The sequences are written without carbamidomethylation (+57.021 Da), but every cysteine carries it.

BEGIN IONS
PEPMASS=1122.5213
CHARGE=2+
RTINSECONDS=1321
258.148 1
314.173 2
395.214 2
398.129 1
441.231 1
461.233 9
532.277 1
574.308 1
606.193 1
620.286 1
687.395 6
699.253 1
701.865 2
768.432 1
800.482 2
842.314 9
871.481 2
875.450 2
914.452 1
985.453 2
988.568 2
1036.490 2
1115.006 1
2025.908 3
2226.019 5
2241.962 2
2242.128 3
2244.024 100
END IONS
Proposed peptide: AFGFGSCDPMEGSTIIINAEK, 0.90
Elemental formula: C97H150N24O33S2; Cleavages seen: 6 of 20
Peaks accounted for:
258.15  y2-H2O+
461.23  y4+
687.40  y6+
701.87  y13++
800.48  y7+
842.31  b8+
988.57  y9+
2025.91  y19+
2244.02  parent+

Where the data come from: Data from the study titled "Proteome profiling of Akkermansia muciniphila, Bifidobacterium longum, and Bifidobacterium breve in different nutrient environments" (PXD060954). The specimen is from Akkermansia muciniphila ATCC BAA-835. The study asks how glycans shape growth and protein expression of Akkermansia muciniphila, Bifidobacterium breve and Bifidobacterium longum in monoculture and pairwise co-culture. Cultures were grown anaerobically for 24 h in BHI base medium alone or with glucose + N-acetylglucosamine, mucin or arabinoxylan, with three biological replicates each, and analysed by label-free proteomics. Proteolysis was carried out with trypsin. Instrument used: timsTOF Pro.